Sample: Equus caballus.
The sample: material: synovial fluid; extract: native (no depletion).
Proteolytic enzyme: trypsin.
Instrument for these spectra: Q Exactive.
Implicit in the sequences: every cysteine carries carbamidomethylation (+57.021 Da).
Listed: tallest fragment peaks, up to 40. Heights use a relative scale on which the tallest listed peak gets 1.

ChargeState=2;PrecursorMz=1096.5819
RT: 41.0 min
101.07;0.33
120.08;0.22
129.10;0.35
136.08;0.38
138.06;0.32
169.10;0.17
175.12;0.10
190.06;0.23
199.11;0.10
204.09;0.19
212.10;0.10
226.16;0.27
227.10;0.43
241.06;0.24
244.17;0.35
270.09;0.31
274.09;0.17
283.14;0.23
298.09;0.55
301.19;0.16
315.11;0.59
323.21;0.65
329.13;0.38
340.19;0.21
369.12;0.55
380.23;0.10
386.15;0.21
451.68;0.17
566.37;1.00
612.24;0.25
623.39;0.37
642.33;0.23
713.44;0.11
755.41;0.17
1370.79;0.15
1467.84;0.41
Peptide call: no confident match